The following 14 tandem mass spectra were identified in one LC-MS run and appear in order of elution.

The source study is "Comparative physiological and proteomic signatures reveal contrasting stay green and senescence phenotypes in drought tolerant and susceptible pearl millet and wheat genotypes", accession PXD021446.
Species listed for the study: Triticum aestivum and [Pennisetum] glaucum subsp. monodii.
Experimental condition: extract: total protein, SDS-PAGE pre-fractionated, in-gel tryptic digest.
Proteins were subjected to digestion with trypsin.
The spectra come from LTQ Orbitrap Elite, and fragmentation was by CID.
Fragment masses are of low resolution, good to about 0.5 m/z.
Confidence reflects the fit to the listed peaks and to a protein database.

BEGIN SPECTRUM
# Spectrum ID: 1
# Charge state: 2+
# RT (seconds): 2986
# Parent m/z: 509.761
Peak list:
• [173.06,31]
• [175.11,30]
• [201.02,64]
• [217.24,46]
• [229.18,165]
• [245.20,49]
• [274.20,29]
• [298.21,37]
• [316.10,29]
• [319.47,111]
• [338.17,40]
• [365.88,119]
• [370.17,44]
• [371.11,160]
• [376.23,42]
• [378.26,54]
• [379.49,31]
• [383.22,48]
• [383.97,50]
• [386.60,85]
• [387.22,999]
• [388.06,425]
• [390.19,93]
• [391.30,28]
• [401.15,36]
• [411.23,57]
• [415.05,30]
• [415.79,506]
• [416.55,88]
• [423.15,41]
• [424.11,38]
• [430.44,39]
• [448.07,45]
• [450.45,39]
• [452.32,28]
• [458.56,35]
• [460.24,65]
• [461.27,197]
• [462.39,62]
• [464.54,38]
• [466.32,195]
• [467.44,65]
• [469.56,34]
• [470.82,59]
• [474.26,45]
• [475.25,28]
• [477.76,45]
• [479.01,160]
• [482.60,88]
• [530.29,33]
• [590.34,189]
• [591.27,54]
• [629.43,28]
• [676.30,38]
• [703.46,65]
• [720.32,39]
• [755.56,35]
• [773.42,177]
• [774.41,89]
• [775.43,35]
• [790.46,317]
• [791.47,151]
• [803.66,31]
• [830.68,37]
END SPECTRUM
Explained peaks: 175.11 y1 +R, 390.19 y4 +AGS, 461.27 y5 +A, 590.34 y6 +E, 703.46 y7 +I, 790.46 y8 +S, 229.18 b2 +VE, 629.43 b6, 245.20 y2-NH3, 773.42 y8-NH3, 298.21 b3-H2O, 411.23 b4-H2O, 530.29 a5, 391.30 y4 iso1, 462.39 y5 iso1, 591.27 y6 iso1, 774.41 y8-NH3 iso1, 791.47 y8 iso1
Shortlist:
* VESIEAAGSR - 99%
Bond coverage: 6 of 9
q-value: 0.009

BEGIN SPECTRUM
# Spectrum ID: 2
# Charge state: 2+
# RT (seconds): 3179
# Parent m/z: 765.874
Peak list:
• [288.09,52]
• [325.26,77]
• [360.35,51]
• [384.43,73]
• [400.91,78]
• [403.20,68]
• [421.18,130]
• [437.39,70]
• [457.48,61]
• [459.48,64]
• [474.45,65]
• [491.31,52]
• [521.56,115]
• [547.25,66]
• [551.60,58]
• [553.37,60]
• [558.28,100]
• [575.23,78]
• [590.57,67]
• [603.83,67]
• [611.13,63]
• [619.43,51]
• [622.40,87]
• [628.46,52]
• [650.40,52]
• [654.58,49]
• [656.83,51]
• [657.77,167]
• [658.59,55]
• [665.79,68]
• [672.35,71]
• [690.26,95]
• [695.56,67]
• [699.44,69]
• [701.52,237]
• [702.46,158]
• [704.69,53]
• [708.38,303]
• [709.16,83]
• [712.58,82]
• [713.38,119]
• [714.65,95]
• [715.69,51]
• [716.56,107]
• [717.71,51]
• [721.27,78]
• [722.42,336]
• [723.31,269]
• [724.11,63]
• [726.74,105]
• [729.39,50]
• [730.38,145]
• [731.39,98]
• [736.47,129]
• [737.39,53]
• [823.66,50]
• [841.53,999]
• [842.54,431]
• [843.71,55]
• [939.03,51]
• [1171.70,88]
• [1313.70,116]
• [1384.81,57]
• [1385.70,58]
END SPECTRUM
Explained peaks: 360.35 y4, 841.53 y8, 421.18 y8++, 708.38 y13++, 575.23 b5, 690.26 b6 +D, 1171.70 b10, 1313.70 b12 +AA, 1384.81 b13 +A, 823.66 y8-H2O, 558.28 b5-NH3, 672.35 b6-H2O, 547.25 a5, 657.77 y12++ or b12++, 842.54 y8 iso1, 1385.70 b13 iso1
Shortlist:
* DTTQEDPREVAAAK - 99%
Bond coverage: 6 of 13
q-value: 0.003

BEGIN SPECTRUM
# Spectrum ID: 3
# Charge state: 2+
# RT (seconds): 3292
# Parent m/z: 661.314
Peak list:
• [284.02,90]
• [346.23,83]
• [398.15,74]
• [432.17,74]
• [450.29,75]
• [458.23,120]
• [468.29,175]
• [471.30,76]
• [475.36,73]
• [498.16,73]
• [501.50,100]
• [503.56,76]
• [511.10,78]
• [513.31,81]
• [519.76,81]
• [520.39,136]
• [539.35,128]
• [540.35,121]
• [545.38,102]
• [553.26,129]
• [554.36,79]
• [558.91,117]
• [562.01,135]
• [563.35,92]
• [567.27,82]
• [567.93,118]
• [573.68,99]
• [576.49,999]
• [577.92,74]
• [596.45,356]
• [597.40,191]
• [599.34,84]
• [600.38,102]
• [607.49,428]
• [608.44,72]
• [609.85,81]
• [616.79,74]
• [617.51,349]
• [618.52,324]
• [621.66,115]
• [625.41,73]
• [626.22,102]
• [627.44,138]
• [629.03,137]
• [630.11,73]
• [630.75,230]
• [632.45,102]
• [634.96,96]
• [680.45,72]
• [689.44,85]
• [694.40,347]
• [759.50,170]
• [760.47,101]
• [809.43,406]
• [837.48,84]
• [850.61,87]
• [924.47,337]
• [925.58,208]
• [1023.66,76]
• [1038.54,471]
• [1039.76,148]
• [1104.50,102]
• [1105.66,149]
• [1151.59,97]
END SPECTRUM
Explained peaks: 520.39 y5, 607.49 y6 +S, 694.40 y7 +S, 809.43 y8 +D, 924.47 y9 +D, 1038.54 y10 +N, 519.76 y10++, 1151.59 y11 +L, 576.49 y11++, 513.31 b5, 1104.50 b11, 600.38 a6, 608.44 y6 iso1, 925.58 y9 iso1
Shortlist:
* GILNDDSSTNSAK - 99%
Bond coverage: 8 of 12
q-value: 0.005

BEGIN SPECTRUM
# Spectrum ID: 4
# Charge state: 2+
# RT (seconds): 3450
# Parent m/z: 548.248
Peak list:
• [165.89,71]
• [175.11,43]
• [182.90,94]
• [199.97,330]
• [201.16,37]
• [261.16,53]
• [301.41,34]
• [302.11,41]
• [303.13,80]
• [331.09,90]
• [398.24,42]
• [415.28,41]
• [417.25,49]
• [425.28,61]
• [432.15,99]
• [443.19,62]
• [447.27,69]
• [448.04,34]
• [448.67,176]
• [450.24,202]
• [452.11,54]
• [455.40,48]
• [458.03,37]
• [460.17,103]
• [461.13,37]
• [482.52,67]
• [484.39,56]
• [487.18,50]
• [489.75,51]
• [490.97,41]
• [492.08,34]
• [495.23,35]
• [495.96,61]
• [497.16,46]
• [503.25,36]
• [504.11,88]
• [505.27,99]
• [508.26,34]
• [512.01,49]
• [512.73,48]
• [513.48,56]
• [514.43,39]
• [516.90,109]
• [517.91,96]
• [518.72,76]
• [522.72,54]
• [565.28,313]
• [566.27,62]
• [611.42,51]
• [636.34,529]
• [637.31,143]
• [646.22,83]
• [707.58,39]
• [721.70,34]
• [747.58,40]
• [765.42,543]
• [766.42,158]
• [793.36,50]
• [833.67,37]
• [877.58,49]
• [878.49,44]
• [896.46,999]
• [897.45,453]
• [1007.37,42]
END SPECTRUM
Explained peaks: 175.11 y1 +R, 450.24 y3 +FQ, 565.28 y4 +D, 636.34 y5 +A, 765.42 y6 +E, 896.46 y7 +M, 448.67 y7++, 512.73 y8++ +Q, 199.97 b2 +AQ, 331.09 b3 +M, 460.17 b4 +E, 646.22 b6 +AD, 793.36 b7 +F, 1007.37 y8-NH3, 443.19 b4-NH3, 503.25 a5, 303.13 y2 or a3, 432.15 a4 or y3-H2O, 461.13 b4 iso1, 566.27 y4 iso1, 637.31 y5 iso1, 766.42 y6 iso1, 897.45 y7 iso1
Shortlist:
* AQMEADFQR - 99%
Bond coverage: 8 of 8
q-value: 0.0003

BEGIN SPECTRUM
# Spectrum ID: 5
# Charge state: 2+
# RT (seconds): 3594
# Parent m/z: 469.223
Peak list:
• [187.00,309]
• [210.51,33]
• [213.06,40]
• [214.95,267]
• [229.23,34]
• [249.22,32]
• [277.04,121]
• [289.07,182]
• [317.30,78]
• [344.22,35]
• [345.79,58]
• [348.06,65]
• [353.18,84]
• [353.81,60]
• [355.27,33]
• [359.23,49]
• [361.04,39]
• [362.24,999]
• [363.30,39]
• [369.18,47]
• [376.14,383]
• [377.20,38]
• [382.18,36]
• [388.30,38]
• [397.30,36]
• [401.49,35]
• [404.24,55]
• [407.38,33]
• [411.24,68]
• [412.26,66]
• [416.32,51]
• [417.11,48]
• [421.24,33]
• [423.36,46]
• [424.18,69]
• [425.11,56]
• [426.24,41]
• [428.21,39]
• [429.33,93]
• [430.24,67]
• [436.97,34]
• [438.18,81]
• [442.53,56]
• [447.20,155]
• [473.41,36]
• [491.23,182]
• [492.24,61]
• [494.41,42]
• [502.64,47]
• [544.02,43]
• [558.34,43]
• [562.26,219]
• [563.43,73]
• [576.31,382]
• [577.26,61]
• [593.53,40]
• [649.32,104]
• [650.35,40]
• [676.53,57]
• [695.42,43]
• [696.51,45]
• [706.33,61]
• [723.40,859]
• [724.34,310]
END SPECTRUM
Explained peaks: 376.14 y4, 447.20 y5 +A, 576.31 y6 +E, 723.40 y7 +F, 491.23 b4, 562.26 b5 +A, 649.32 b6 +S, 429.33 y5-H2O, 558.34 y6-H2O, 353.18 y7-H2O++, 344.22 b3-H2O, 187.00 a2, 289.07 y3 or y6++, 362.24 b3 or y7++, 377.20 y4 iso1, 492.24 b4 iso1, 563.43 b5 iso1, 577.26 y6 iso1, 650.35 b6 iso1, 724.34 y7 iso1
Shortlist:
* DVFEASGGR - 99%
Bond coverage: 5 of 8
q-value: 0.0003

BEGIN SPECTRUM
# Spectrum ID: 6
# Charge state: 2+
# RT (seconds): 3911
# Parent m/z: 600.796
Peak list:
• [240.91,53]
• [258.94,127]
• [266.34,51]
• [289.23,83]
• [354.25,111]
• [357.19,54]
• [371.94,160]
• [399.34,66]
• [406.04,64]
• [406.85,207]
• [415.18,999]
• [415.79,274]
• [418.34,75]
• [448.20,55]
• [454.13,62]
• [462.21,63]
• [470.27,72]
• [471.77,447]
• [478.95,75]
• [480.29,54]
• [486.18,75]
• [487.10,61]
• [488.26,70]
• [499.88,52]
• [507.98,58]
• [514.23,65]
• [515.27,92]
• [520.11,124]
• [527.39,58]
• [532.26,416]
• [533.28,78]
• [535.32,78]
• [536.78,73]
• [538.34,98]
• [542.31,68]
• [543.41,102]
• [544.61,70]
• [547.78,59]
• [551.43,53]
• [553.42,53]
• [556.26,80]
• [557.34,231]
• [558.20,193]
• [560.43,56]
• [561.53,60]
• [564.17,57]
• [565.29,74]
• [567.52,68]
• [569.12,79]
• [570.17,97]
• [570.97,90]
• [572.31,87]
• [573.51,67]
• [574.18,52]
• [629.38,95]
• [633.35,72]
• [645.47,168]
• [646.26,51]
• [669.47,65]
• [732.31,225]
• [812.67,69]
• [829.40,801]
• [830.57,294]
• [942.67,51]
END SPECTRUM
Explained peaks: 289.23 y2 +NR, 418.34 y3 +E, 532.26 y4 +N, 645.47 y5 +L, 732.31 y6 +S, 829.40 y7 +P, 415.18 y7++, 471.77 y8++ +L, 258.94 b2 +EE, 371.94 b3 +L, 556.26 b5 +PS, 669.47 b6 +L, 514.23 y4-H2O, 515.27 y4-NH3, 354.25 b3-H2O, 538.34 b5-H2O, 533.28 y4 iso1, 830.57 y7 iso1
Shortlist:
* EELPSLNENR - 99%
Bond coverage: 7 of 9
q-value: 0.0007

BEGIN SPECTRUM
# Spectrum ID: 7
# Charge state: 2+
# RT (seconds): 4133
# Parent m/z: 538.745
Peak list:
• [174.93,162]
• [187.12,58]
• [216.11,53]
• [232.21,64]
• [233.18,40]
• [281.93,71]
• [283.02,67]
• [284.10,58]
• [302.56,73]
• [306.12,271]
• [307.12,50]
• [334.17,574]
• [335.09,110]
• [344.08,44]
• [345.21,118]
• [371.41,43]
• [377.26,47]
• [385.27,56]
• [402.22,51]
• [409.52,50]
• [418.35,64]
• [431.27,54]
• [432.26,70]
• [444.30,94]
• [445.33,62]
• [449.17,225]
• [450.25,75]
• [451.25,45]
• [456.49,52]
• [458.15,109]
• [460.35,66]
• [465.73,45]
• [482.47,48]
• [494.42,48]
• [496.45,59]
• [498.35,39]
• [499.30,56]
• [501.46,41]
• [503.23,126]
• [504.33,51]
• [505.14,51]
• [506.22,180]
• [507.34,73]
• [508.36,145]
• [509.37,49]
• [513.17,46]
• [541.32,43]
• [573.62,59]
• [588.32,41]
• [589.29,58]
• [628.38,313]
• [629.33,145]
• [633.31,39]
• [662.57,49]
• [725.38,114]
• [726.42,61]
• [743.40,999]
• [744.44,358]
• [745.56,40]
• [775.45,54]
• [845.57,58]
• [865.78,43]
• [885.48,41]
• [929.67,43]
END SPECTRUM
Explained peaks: 232.21 y2 +GR, 444.30 y4 +PD, 541.32 y5 +P, 628.38 y6 +S, 743.40 y7 +D, 334.17 b2 +FW, 449.17 b3 +D, 633.31 b5 +SP, 725.38 y7-H2O, 431.27 b3-H2O, 306.12 a2, 508.36 a4, 450.25 b3 iso1, 629.33 y6 iso1, 744.44 y7 iso1
Shortlist:
* FWDSPPDGR - 99%
Bond coverage: 5 of 8
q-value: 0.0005

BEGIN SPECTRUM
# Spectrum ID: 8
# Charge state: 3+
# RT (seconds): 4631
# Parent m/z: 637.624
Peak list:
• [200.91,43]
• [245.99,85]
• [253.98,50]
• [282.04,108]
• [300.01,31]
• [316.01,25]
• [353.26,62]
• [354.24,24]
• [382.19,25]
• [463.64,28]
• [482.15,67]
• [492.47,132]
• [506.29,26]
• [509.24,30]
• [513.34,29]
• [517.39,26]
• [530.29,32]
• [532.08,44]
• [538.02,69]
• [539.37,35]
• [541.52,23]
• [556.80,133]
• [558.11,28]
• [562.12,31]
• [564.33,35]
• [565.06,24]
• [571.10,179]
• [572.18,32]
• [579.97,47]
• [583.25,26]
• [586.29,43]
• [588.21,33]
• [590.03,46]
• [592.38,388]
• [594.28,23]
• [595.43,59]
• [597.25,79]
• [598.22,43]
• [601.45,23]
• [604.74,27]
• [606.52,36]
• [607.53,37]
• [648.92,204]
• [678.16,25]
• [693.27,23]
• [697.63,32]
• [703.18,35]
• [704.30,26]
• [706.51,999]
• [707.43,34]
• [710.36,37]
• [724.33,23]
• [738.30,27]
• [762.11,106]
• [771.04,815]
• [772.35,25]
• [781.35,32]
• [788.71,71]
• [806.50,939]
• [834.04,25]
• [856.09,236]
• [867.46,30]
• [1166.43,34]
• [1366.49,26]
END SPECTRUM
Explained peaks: 245.99 y2 +AR, 492.47 y8++, 556.80 y9++ +E, 592.38 y10++ +A, 648.92 y11++ +L, 706.51 y12++ +D, 771.04 y13++ +E, 806.50 y14++ +A, 856.09 y15++ +V, 571.10 y15+++, 200.91 b2 +EA, 300.01 b3 +V, 282.04 b3-H2O, 482.15 b5-H2O, 762.11 y13-H2O++ or y13-NH3++
Shortlist:
* EAVAEDLAEGYRDMDAR - 99%
Bond coverage: 9 of 16
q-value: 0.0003

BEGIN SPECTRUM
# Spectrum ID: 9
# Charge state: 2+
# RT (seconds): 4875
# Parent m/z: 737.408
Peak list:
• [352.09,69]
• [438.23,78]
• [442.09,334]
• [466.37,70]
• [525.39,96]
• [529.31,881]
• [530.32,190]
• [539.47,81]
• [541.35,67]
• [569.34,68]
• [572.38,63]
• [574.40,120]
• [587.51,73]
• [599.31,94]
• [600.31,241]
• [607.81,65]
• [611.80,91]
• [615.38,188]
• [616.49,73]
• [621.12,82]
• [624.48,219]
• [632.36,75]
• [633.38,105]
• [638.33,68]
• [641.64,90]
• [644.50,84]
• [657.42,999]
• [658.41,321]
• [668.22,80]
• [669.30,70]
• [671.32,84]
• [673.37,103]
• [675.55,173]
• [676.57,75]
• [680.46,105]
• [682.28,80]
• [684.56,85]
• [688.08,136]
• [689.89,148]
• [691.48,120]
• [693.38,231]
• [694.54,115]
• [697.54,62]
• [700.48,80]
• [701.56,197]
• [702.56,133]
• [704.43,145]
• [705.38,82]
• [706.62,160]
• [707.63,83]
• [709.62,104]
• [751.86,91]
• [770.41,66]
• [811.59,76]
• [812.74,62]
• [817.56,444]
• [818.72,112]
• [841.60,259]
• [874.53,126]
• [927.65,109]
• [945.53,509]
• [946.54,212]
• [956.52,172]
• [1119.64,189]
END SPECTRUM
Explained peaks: 529.31 y5, 600.31 y6 +A, 657.42 y7 +G, 841.60 y9 +LA, 956.52 y10 +D, 1119.64 y11 +Y, 624.48 y12++ +Q, 633.38 b5, 817.56 b7 +LA, 874.53 b8 +G, 945.53 b9 +A, 615.38 b5-H2O, 530.32 y5 iso1, 658.41 y7 iso1, 818.72 b7 iso1, 946.54 b9 iso1
Shortlist:
* LIQYDLAGAPLGSR - 95%
Bond coverage: 7 of 13
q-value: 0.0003

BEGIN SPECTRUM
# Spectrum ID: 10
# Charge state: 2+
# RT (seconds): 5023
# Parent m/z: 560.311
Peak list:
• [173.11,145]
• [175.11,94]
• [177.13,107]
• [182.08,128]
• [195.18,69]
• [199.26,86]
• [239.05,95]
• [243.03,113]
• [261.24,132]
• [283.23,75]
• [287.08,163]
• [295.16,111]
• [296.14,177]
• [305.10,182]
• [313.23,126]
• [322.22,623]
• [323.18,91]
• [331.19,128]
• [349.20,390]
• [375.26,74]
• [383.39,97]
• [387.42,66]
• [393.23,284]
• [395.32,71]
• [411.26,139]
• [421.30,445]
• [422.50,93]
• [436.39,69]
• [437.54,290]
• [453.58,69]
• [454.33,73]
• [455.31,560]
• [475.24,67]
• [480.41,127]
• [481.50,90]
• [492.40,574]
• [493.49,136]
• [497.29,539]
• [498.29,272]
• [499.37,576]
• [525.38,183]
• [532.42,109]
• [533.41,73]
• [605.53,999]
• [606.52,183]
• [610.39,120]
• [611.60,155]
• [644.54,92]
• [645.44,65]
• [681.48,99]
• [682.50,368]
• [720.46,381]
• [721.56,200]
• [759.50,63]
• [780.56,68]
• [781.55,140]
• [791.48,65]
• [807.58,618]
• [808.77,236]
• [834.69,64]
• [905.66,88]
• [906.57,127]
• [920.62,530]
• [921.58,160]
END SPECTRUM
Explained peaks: 175.11 y1 +R, 322.22 y2 +F, 421.30 y3 +V, 492.40 y4 +A, 605.53 y5 +L, 720.46 y6 +D, 807.58 y7 +S, 920.62 y8 +L, 313.23 b3 +QAL, 395.32 y7-H2O++, 182.08 b2-H2O, 497.29 b5-H2O, 610.39 b6-H2O, 681.48 b7-H2O, 780.56 b8-H2O, 781.55 b8-NH3, 493.49 y4 iso1, 606.52 y5 iso1, 721.56 y6 iso1, 808.77 y7 iso1, 921.58 y8 iso1
Shortlist:
* QALSDLAVFR - 99%
Bond coverage: 8 of 9
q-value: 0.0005

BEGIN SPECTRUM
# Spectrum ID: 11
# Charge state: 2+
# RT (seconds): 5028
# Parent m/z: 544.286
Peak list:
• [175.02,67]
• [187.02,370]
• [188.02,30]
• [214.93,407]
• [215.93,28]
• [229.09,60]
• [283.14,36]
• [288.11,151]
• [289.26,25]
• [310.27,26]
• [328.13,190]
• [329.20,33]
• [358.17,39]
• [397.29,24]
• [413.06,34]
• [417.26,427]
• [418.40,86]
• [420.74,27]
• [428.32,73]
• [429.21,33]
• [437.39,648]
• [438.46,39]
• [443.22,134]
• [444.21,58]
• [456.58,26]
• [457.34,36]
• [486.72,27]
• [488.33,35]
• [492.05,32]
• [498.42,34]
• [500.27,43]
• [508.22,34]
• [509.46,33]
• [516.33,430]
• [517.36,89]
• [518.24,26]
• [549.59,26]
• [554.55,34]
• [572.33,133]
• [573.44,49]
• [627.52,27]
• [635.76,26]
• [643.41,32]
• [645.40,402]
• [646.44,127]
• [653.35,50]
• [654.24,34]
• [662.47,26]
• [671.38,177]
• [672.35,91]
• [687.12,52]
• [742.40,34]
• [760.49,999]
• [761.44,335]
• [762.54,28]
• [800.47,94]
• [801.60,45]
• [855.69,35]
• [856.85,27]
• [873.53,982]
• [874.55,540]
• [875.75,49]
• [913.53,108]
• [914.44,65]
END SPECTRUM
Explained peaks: 288.11 y2 +IR, 417.26 y3 +E, 516.33 y4 +V, 645.40 y5 +E, 760.49 y6 +D, 873.53 y7 +L, 437.39 y7++, 328.13 b3 +DVL, 443.22 b4 +D, 572.33 b5 +E, 671.38 b6 +V, 800.47 b7 +E, 913.53 b8 +I, 498.42 y4-H2O, 742.40 y6-H2O, 310.27 b3-H2O, 653.35 b6-H2O, 187.02 a2, 418.40 y3 iso1, 517.36 y4 iso1, 573.44 b5 iso1, 646.44 y5 iso1, 672.35 b6 iso1, 761.44 y6 iso1, 801.60 b7 iso1, 874.55 y7 iso1, 914.44 b8 iso1
Shortlist:
* DVLDEVEIR - 99%
Bond coverage: 7 of 8
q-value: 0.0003

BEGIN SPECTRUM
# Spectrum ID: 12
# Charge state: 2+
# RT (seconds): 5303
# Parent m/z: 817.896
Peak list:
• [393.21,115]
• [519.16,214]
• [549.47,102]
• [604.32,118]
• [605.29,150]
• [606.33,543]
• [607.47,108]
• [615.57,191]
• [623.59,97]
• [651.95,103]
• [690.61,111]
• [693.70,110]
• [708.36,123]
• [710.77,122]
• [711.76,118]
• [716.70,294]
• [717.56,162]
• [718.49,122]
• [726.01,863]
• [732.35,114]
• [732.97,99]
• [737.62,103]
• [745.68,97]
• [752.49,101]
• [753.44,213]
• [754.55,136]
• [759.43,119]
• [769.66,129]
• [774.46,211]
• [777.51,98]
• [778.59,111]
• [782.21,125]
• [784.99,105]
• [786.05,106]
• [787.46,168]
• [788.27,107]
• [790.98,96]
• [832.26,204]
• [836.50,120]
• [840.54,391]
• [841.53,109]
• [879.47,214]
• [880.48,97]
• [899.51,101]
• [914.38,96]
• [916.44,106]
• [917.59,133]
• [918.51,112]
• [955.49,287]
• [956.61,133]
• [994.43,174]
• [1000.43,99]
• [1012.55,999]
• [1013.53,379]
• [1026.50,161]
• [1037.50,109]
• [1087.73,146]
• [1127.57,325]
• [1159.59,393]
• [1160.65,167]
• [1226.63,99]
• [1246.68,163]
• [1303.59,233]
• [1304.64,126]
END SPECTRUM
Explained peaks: 606.33 y6, 753.44 y7 +F, 840.54 y8 +S, 955.49 y9 +D, 1012.55 y10 +G, 1159.59 y11 +F, 1246.68 y12 +S, 1303.59 y13 +G, 726.01 y14++ +F, 605.29 b6-H2O, 607.47 y6 iso1, 841.53 y8 iso1, 956.61 y9 iso1, 1013.53 y10 iso1, 1160.65 y11 iso1, 1304.64 y13 iso1
Shortlist:
* LAFGSFGDSFSGTSVR - 99%
Bond coverage: 9 of 15
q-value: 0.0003
From protein: Tonoplast intrinsic protein (CFC21_024943, A0A9R1EI91)

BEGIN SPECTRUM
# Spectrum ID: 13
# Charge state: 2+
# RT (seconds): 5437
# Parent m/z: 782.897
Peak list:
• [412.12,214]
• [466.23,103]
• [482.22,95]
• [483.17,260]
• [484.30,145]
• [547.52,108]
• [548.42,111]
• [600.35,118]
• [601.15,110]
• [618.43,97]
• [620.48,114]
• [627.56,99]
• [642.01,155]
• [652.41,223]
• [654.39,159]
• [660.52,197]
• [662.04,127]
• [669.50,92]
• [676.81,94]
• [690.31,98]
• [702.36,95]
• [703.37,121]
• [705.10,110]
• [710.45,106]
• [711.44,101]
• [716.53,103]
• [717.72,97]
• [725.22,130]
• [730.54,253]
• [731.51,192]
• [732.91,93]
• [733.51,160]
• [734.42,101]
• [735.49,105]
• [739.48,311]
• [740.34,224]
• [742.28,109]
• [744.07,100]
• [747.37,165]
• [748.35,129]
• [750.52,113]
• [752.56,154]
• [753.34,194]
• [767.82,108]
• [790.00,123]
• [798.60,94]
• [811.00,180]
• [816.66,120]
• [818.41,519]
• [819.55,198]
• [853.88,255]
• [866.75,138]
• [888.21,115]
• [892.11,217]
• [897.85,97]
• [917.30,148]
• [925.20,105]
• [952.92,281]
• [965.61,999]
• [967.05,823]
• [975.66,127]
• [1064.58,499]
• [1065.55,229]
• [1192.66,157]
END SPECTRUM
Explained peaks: 547.52 y5, 660.52 y6 +I, 818.41 y8 +SA, 965.61 y9 +F, 1064.58 y10 +V, 1192.66 y12 +GA, 600.35 b6, 747.37 b7 +F, 412.12 b4-H2O, 483.17 b5-H2O, 819.55 y8 iso1, 1065.55 y10 iso1
Shortlist:
* EDQGAVFSAIETVAK - 99%
Bond coverage: 6 of 14
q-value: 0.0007
From protein: NADH dehydrogenase [ubiquinone] iron-sulfur protein 1, mitochondrial (CFC21_060454, A0A9R1GSY0)

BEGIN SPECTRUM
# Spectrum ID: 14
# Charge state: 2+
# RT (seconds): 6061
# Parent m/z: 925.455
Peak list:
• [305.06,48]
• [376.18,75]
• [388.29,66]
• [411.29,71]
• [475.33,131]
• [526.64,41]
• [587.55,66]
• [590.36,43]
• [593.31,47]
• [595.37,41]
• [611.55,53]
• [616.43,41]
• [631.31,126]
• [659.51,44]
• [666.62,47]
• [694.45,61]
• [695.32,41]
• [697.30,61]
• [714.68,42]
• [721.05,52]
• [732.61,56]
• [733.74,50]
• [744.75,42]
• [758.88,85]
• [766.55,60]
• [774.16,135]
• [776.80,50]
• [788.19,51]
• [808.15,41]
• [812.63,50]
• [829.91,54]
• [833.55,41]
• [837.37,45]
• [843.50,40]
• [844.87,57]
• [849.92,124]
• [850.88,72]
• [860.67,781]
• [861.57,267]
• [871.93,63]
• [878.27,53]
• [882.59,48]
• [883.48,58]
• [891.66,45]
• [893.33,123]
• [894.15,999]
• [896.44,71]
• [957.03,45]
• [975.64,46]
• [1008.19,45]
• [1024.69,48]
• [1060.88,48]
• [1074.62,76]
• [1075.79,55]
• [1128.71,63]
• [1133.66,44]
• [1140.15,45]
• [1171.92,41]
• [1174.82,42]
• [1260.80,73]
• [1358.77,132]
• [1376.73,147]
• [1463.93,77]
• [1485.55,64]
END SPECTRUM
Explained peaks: 860.67 y7, 975.64 y8 +D, 1074.62 y9 +V, 587.55 y10++ +V, 1260.80 y11 +S, 631.31 y11++, 305.06 b2 +[Acetyl]-M[Oxidation]D, 376.18 b3 +A, 475.33 b4 +V, 590.36 b5 +D, 1358.77 y12-NH3, 861.57 y7 iso1, 1075.79 y9 iso1
Shortlist:
* [Acetyl]-M[Oxidation]DAVDSVVDPLREFAK - 99%
Bond coverage: 8 of 15
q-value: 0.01